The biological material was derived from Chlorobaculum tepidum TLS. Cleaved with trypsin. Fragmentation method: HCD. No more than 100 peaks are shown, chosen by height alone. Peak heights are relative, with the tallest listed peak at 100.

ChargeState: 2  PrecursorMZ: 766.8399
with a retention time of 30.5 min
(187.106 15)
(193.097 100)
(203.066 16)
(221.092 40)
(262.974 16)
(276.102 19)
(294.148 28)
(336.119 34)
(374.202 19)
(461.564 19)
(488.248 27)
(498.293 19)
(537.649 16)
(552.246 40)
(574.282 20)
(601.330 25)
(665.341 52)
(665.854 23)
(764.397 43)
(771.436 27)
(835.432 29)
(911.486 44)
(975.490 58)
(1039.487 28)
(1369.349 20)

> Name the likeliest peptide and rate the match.
GYDSAGM(+15.99)AVLNGSM(+15.99)K, 0.99

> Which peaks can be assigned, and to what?
193.097: a2
203.066: int. DS
221.092: b2
276.102: int. AGM(+15.99)
294.148: y2
336.119: b3
374.202: y4-CH4SO
488.248: y5-CH4SO
552.246: y5
601.330: y6-CH4SO
764.397: y7
771.436: y8-CH4SO
835.432: y8
975.490: y10-CH4SO
1039.487: y10

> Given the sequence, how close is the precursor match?
Theoretical m/z 766.8396; mass error +0.4 ppm.

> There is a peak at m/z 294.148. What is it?
The identity of the m/z 294.148 peak is y2: the last 2 residues (MK), charge 1+.